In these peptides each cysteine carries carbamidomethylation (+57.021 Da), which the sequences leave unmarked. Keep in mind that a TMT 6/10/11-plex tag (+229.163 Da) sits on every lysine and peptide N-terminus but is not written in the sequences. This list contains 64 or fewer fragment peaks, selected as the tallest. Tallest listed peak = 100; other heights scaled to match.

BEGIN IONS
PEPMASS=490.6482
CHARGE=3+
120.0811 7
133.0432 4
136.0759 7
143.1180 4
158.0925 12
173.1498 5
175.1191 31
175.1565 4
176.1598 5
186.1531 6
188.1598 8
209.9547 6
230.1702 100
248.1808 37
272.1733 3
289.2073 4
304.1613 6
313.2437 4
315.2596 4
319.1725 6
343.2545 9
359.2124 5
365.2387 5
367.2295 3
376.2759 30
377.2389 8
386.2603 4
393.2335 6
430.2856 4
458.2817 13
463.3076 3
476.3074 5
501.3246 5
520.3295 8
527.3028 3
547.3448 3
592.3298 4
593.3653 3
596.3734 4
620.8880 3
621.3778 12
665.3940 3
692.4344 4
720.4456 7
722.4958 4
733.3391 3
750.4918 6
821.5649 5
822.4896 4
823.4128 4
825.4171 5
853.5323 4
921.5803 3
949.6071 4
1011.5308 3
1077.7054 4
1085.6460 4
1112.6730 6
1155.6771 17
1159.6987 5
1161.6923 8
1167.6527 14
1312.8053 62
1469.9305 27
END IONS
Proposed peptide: YKVTGSK
P(correct): 99%
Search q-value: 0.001
Measured neutral mass: 1468.923 Da
Labelled peaks: 230.1702 tag ion, 376.2759 y1, 1469.9305 precursor, 621.3778 y4, 520.3295 y3, 136.0759 Imm-Y, 720.4456 y5, 750.4918 b2, 393.2335 b1, 821.5649 a3, 365.2387 a1, 722.4958 a2, 1077.7054 y6, 463.3076 y2

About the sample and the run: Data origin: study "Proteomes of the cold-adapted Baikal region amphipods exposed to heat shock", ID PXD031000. Sample conditions: organism: Eulimnogammarus verrucosus; material: whole body; mixed conditions: heat shock (24.6 °C, 24 h), control 6 °C before and after exposition, pooled reference. The digestion used trypsin. For these measurements the instrument was Q Exactive. Where isotope peaks gave a fragment's charge, it was converted to its singly charged m/z.